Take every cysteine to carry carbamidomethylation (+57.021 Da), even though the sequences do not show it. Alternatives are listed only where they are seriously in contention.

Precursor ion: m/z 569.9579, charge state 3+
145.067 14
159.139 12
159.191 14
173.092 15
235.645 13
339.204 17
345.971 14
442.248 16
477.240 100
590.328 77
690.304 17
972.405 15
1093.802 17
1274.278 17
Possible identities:
1. ATAIDMSLSDIISTNR - 90%
PTMs: none | Calculated monoisotopic mass: 1706.8509 Da | Explained intensity: 63% | Bonds covered: 4 of 15 | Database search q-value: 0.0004 | Taxon: Caenorhabditis elegans | Precursor neutral mass: 1706.852 Da | Order not fixed by the main ion series: A1-T2, A3-S7, L8-I11, S13-R16
Fragment matches: 477.240 (y(4)); 590.328 (y(5)); 339.204 (b(4)-H2O); 690.304 (b(7)); 173.092 (b(2))

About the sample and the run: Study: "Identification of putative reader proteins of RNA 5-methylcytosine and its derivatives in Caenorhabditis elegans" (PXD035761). Species sampled: Caenorhabditis elegans. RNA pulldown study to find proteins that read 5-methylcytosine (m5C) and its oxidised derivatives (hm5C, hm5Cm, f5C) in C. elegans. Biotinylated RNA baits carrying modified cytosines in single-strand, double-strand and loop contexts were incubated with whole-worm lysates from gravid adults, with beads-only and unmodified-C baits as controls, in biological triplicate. Recorded for this sample: material: whole worm lysate, RNA bait pulldown; time: gravid adult; medium: NGM plates with E. coli HB101. Digestion of the proteins employed trypsin. These spectra were measured on Q Exactive. Where isotope peaks gave a fragment's charge, it was converted to its singly charged m/z.